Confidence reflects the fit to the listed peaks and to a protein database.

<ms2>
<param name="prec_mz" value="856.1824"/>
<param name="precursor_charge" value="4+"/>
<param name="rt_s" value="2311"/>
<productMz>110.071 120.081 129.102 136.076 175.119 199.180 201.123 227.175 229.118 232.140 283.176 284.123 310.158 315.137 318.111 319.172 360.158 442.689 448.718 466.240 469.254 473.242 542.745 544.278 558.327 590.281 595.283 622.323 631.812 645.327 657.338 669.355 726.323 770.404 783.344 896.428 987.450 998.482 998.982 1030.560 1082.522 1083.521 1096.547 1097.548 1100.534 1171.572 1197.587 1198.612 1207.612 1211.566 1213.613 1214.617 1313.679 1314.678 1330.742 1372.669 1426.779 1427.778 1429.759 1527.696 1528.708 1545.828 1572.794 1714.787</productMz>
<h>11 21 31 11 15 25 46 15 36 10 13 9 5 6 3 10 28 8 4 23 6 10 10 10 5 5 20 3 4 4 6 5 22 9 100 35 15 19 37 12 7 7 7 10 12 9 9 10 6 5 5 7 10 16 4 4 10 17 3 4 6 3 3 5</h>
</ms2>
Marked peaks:
- 175.119: y1 +R
- 232.140: y2 +G
- 319.172: y3 +S
- 466.240: y4 +F
- 595.283: y5 +E
- 726.323: y6 +M
- 783.344: y7 +G
- 896.428: y8 +L
- 448.718: y8++
- 1096.547: y10 +SL
- 1211.566: y11 +D
- 1527.696: y14 +TSQ
- 998.482: y18++
- 229.118: b2 +DI
- 360.158: b3 +M
- 473.242: b4 +L
- 544.278: b5 +A
- 645.327: b6 +T
- 1030.560: b10
- 1313.679: b13 +PDA
- 657.338: b13++
- 201.123: a2
- 199.180: internal-LL-CO
- 227.175: internal-LL
- 283.176: internal-PGK
- 284.123: internal-PDA
- 318.111: internal-GME
- 469.254: internal-PGKW
- 120.081: imm F
- 998.982: y18++ iso1
- 1314.678: b13 iso1
- 1528.708: y14 iso1
Leading candidate: DIMLATGKLSPDAIPGKWTSQDSLLGMEFSGR (confidence 99%)
Modifications: none | Error: -1.5 ppm | Share of listed intensity explained: 69% | Bonds covered: 19 of 31 | Species: Homo sapiens | Observed mass: 3420.700 Da | Stretches of unproven order: D1-I2, G7-S10, P11-A13, P15-W18, T19-Q21, S23-L24

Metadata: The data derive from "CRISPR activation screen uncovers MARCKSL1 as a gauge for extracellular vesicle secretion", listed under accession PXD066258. Sample species: Homo sapiens. Proteolysis: trypsin. Acquired with HCD fragmentation.